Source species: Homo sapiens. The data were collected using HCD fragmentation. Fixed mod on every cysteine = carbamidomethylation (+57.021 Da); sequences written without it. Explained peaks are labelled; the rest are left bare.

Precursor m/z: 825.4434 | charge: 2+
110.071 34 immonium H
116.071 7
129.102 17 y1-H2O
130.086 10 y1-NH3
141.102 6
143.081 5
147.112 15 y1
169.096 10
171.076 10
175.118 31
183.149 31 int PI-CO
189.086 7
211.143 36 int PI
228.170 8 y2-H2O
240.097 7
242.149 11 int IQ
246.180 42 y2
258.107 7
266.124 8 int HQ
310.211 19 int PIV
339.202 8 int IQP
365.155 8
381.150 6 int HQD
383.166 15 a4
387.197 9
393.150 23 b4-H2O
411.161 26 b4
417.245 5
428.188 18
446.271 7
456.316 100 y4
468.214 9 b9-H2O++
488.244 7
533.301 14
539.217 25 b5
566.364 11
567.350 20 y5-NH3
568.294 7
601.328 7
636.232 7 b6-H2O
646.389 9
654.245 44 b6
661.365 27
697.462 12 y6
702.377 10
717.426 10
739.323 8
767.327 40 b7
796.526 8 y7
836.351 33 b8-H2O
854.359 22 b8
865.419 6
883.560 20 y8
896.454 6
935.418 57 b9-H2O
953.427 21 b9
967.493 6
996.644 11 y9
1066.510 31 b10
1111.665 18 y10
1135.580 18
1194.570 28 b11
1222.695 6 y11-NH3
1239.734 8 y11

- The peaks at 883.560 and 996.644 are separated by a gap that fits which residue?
  The residue mass of leucine or isoleucine (L/I) is 113.084, which matches the gap of 113.084.

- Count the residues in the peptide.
  Length: 15 residues.

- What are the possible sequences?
  (ac)-SGSHQDLSVIQPIVK
Chance of being right: 0.99